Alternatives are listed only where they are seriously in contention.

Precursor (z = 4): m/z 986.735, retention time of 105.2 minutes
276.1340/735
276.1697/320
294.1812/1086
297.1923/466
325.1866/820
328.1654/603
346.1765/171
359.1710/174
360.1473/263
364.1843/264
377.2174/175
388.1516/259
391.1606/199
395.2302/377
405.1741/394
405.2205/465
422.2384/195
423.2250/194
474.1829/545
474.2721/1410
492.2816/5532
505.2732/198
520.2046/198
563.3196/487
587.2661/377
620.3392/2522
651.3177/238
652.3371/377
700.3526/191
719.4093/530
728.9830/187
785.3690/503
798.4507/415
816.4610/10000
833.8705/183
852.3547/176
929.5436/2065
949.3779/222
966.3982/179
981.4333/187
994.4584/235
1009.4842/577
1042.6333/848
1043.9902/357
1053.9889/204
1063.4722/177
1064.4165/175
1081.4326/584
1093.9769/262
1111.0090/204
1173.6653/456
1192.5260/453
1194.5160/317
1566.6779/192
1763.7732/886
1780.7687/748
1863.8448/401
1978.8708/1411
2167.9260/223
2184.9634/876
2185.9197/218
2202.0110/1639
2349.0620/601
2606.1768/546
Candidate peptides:
1) QLPTPMMNIINGGSHADNNVDFQEFMILPVGAPTFK 90%
Formula: C176H271N45O52S3
Intensity explained: 75%
Bonds covered: 10 of 35
Protein match: Enolase (eno, A0A0B6AWN1)
Species: Priestia megaterium
Measured neutral mass: 3942.911 Da
Residues whose order the peaks leave open: Q1-F25, F35-K36
Assignments: {"294.1812": "y2", "395.2302": "y3", "492.2816": "y4", "563.3196": "y5", "620.3392": "y6", "719.4093": "y7", "816.4610": "y8", "929.5436": "y9", "1042.6333": "y10", "1173.6653": "y11", "276.1697": "y2-H2O", "377.2174": "y3-H2O", "474.2721": "y4-H2O", "798.4507": "y8-H2O", "422.2384": "b4-H2O", "423.2250": "b4-NH3", "651.3177": "b6-NH3", "1009.4842": "b9-NH3", "994.4584": "b19-H2O^2", "1043.9902": "b20-H2O^2", "2202.0110": "b21-H2O", "2349.0620": "b22-H2O", "2606.1768": "b24-H2O", "276.1340": "int(FQ)", "325.1866": "int(PVGA)", "328.1654": "int(PTF-H2O)", "346.1765": "int(PTF)", "391.1606": "int(DFQ)", "405.1741": "int(FQE)", "474.1829": "int(PMMN)", "520.2046": "int(DFQE)", "587.2661": "int(PMMNI)", "700.3526": "int(PMMNII)"}

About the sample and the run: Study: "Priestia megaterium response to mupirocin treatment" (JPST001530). Sample: Priestia megaterium NBRC 15308 = ATCC 14581. Sample conditions: strain: NBRC 15308 (ATCC 14581). Proteolysis was carried out with trypsin. The spectra were recorded on Q Exactive.